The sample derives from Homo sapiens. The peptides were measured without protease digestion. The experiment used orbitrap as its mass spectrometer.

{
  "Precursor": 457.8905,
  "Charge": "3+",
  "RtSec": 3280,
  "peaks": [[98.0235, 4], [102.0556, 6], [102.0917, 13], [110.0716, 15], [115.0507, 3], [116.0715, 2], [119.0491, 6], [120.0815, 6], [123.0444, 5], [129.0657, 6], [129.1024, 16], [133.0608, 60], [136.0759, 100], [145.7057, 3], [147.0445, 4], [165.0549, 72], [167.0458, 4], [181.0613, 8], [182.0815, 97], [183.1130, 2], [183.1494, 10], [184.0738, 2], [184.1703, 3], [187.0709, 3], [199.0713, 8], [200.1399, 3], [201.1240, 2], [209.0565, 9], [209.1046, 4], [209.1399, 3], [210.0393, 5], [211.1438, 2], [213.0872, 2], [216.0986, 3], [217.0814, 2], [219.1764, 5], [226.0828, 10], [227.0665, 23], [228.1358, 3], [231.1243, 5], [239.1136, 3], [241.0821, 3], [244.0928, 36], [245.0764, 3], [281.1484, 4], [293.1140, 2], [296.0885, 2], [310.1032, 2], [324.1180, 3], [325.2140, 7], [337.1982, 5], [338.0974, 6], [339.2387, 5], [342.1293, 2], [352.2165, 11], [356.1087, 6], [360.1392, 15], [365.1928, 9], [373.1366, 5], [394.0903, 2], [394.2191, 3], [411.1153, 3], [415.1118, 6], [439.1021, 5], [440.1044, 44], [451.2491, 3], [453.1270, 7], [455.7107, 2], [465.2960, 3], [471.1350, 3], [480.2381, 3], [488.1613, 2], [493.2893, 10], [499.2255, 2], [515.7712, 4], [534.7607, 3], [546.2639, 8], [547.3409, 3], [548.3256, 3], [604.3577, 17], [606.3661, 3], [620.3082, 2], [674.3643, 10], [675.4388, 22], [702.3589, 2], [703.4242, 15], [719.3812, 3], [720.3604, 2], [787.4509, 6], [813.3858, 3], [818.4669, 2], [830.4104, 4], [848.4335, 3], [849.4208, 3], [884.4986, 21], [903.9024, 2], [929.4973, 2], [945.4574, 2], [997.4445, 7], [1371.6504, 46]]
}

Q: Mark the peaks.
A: 182.08 -> y1 | 281.15 -> y2 | 546.26 -> y5 | 674.36 -> y6 | 787.45 -> y7 | 394.22 -> y7^2 | 884.50 -> y8 | 244.09 -> b2 | 373.14 -> b3 | 488.16 -> b4 | 620.31 -> y11-NH3^2 | 226.08 -> b2-H2O | 227.07 -> b2-NH3 | 356.11 -> b3-NH3 | 471.14 -> b4-NH3 | 945.46 -> b8-H2O | 216.10 -> a2 | 1371.65 -> parent | 228.14 -> AGV internal | 324.12 -> EDP-H2O internal | 337.20 -> KHA internal | 339.24 -> PLK internal | 342.13 -> EDP internal | 365.19 -> HAGV internal | 604.36 -> PLKHAG internal | 102.06 -> imm(E) | 110.07 -> imm(H) | 136.08 -> imm(Y)

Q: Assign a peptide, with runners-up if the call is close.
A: DQEDPLKHAGVY
Match probability: 0.99

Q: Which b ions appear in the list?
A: b2, b3 and b4.